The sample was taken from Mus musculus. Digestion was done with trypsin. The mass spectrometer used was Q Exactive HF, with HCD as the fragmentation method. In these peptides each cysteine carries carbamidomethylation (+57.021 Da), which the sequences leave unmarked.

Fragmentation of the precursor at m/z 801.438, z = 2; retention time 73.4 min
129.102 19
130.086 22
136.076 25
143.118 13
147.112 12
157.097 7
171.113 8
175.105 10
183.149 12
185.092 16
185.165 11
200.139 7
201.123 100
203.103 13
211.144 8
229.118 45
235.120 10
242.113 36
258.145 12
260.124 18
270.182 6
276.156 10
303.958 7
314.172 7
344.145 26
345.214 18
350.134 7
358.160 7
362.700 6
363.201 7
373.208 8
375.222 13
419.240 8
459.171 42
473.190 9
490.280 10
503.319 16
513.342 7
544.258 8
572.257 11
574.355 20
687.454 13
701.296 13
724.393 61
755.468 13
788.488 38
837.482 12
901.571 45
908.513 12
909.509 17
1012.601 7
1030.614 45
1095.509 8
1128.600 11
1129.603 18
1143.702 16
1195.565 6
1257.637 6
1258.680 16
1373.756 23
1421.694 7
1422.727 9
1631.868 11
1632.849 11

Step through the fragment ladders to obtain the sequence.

With a charge of 2+, the precursor at m/z 801.438 amounts to 1600.861 Da as a neutral molecule.

Stepping through the y ions from the C-terminus, beginning from water plus a proton (19.018):
y1 147.112: +128.094 = K
y2 276.156: +129.044 = E
y3 375.222: +99.066 = V
y4 503.319: +128.097 = K
y5 574.355: +71.036 = A
y7 788.488: +214.133 = a gap (could be L/I + T, in either order)
y8 901.571: +113.083 = L/I
y9 1030.614: +129.043 = E
y10 1143.702: +113.088 = L/I
y12 1373.756: +230.054 = a mass that would fit D + D
The gap from the last y ion to the whole peptide (MH+) is 228.11, which corresponds to a gap (could be D + L/I, or E + V, or M + P, in either order)

b series | from N-terminus | start H+ (1.007):
b2 229.118: +228.111 = a gap (could be D + L/I, or E + V, or M + P, in either order)
b3 344.145: +115.027 = D
b4 459.171: +115.026 = D
b5 572.257: +113.086 = L/I
b6 701.296: +129.039 = E

Combined: [228.111]DDLEL[214.133]AKVEK. These steps give only the mass of each gap. Read L as L or I.

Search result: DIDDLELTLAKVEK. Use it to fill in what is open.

DI weighs 228.111, for the gap of 228.111.
TL weighs 214.132, for the gap of 214.133.
Whole peptide: calculated 1600.856 Da, measured 1600.861.

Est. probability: 99%
Labelled peaks:
mz,ion
129.102,y_1-H2O+
130.086,y_1-NH3+
147.112,y_1+
200.139,internal AK
201.123,a_2+
229.118,b_2+
258.145,y_2-H2O+
276.156,y_2+
344.145,b_3+
358.160,internal DLE
375.222,y_3+
459.171,b_4+
473.190,internal DDLE
503.319,y_4+
544.258,a_5+
572.257,b_5+
574.355,y_5+
701.296,b_6+
788.488,y_7+
901.571,y_8+
1012.601,y_9-H2O+
1030.614,y_9+
1143.702,y_10+
1373.756,y_12+